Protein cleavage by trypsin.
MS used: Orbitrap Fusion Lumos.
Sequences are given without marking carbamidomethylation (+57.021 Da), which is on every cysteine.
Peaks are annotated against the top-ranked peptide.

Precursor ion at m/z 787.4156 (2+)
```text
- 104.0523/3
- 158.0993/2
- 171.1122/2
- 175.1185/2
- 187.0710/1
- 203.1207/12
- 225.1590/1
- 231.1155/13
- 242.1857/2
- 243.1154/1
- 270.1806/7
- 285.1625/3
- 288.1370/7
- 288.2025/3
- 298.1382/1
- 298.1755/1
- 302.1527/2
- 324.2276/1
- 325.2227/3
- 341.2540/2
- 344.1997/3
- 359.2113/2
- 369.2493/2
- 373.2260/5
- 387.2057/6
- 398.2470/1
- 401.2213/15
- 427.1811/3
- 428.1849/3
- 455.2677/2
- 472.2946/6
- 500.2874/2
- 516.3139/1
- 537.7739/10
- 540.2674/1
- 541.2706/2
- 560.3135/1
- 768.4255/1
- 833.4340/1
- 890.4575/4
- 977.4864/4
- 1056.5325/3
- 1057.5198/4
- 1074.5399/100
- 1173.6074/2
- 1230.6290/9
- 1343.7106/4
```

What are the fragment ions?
[(175.1185, "y1 +R"), (288.2025, "y2 +L"), (516.3139, "y4 +VE"), (833.4340, "y7 +STE"), (890.4575, "y8 +G"), (977.4864, "y9 +S"), (1074.5399, "y10 +P"), (537.7739, "y10++"), (1173.6074, "y11 +V"), (1230.6290, "y12 +G"), (1343.7106, "y13 +I"), (231.1155, "b2 +MV"), (344.1997, "b3 +I"), (401.2213, "b4 +G"), (500.2874, "b5 +V"), (1056.5325, "y10-H2O"), (1057.5198, "y10-NH3"), (203.1207, "a2"), (373.2260, "a4"), (472.2946, "a5"), (171.1122, "internal IG"), (270.1806, "internal VIG"), (369.2493, "internal VIGV"), (104.0523, "M immonium")]

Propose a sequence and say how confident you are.
MVIGVPSGSTEVELR (prob. 0.99)

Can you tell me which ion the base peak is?
m/z 1074.5399, ion y10, the last 10 residues (PSGSTEVELR), charge 1+.

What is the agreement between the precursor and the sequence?
The calculated m/z comes out at 787.4163, for an error of -0.9 ppm.

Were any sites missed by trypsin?
None present.

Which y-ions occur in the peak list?
y1, y2, y4, y7, y8, y9, y10, y11, y12 and y13.